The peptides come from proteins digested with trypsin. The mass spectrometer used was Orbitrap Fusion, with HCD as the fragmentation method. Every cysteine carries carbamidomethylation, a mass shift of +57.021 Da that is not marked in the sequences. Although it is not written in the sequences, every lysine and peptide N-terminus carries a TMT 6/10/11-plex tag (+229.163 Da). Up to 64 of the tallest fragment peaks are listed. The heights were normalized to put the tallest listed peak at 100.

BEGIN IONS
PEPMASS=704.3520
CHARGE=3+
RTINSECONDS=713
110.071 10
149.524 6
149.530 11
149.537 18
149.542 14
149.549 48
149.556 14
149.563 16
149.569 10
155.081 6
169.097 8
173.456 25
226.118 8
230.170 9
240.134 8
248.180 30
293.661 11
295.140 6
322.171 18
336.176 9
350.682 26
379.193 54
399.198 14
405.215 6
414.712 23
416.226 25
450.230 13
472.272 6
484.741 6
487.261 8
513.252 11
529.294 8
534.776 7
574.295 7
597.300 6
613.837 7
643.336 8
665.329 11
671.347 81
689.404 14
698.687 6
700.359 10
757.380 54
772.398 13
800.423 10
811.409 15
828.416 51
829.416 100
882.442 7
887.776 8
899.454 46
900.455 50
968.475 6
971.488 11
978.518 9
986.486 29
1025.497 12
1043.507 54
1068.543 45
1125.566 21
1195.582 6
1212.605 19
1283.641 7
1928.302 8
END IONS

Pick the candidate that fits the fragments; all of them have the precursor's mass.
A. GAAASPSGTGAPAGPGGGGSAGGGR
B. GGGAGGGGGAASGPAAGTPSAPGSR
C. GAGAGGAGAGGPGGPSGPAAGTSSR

The answer is GGGAGGGGGAASGPAAGTPSAPGSR, option B. Matching b and y ions: 0 for A, 23 for B and 1 for C.

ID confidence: almost certain, 99%
What each peak is: 155.081 -> GP internal, 169.097 -> PA internal, 226.118 -> GPA internal, 230.170 -> whole tag, 240.134 -> PAA internal, 336.176 -> y7^2, 399.198 -> y4-NH3, 416.226 -> y4, 472.272 -> b4, 487.261 -> y5, 529.294 -> b5, 534.776 -> y12^2, 574.295 -> y6, 643.336 -> b7, 671.347 -> y7, 700.359 -> b8, 757.380 -> b9, 772.398 -> y8, 800.423 -> a10, 811.409 -> y9-H2O, 828.416 -> b10, 829.416 -> y9, 882.442 -> y10-H2O, 899.454 -> b11, 900.455 -> y10, 968.475 -> b12-H2O, 971.488 -> y11, 986.486 -> b12, 1025.497 -> b13-H2O, 1043.507 -> b13, 1068.543 -> y12, 1125.566 -> y13, 1212.605 -> y14, 1283.641 -> y15